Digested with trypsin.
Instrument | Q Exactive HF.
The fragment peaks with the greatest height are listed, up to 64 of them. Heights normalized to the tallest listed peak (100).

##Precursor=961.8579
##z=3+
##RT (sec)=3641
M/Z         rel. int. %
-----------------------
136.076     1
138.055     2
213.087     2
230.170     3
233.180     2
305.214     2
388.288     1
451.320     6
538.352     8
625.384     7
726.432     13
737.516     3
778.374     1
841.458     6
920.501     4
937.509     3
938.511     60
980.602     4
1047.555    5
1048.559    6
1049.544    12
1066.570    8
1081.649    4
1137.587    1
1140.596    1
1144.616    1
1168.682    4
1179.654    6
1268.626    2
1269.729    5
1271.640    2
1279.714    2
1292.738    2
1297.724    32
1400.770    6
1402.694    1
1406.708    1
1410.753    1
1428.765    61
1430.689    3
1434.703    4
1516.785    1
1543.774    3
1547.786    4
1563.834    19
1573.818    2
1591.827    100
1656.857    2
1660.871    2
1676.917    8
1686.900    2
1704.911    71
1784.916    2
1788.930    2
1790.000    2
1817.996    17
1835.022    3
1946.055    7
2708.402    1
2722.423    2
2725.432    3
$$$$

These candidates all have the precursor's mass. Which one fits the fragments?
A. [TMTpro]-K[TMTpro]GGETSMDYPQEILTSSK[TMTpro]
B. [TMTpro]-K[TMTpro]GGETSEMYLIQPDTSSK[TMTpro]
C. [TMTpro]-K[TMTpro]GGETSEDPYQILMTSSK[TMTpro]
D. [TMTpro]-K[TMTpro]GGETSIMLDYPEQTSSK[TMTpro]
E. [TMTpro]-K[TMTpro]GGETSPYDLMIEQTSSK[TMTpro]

B, i.e. [TMTpro]-K[TMTpro]GGETSEMYLIQPDTSSK[TMTpro].

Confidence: 0.99
Ion assignments:
immonium Y 136.076
int. PD 213.087
whole tag 305.214
y1 451.320
y2 538.352
y3 625.384
y4 726.432
b1 737.516
y5 841.458
y6-H2O 920.501
y6 938.511
b4 980.602
y7-H2O 1048.559
y7-NH3 1049.544
y7 1066.570
b5 1081.649
b6 1168.682
y8 1179.654
a7 1269.729
b7-H2O 1279.714
y9 1292.738
b7 1297.724
a8 1400.770
b8-H2O 1410.753
b8 1428.765
a9 1563.834
b9-H2O 1573.818
b9 1591.827
a10 1676.917
b10-H2O 1686.900
b10 1704.911
y13-H2O 1784.916
a11 1790.000
b11 1817.996
b12 1946.055